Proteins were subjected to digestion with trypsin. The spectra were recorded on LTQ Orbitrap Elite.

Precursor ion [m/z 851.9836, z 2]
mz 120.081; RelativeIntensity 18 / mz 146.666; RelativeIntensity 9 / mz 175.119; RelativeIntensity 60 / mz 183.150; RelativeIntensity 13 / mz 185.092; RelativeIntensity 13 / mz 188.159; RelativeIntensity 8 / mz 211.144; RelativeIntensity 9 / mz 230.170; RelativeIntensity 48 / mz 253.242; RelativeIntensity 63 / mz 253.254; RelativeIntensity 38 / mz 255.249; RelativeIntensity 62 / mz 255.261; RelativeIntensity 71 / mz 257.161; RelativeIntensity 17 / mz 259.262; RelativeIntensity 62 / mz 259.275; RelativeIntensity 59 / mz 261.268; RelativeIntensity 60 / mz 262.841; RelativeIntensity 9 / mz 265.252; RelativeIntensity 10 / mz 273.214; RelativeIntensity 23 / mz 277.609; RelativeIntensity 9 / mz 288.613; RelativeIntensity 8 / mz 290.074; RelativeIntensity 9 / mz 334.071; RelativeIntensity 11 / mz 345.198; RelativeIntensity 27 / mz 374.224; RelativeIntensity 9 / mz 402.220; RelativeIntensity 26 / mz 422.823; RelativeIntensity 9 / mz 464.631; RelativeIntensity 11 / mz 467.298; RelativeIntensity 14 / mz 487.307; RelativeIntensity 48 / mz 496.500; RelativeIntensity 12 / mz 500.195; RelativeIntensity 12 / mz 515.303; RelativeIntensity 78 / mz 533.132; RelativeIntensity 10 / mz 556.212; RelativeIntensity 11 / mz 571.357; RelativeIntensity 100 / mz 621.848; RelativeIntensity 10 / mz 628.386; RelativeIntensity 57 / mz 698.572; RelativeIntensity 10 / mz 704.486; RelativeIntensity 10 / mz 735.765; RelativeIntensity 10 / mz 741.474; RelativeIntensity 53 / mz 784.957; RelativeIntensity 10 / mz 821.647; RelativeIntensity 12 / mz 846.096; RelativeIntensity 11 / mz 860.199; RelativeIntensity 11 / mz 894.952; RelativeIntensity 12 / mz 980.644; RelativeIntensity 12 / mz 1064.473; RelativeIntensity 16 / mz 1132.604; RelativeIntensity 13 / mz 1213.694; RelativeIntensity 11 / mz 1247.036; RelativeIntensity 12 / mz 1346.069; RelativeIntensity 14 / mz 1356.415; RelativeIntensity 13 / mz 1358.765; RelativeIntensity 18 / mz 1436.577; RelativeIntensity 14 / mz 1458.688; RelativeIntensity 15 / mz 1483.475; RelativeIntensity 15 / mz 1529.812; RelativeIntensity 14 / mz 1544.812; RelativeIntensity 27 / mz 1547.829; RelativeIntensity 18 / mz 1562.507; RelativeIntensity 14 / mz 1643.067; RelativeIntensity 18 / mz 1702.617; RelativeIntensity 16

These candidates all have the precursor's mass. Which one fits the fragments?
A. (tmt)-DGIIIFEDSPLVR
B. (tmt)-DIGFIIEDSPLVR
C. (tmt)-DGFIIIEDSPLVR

Choice A ((tmt)-DGIIIFEDSPLVR). Count the b and y ions that match: 9 for A, 6 for B and 6 for C.

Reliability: 99%
What each peak is: y1 (175.119) | y5 (571.357) | y12 (1358.765) | b1 (345.198) | b2 (402.220) | b3 (515.303) | b4 (628.386) | b5 (741.474) | b8 (1132.604) | y2-NH3 (257.161) | y4-NH3 (467.298) | a2 (374.224) | a3 (487.307) | imm. F (120.081) | whole tag (230.170)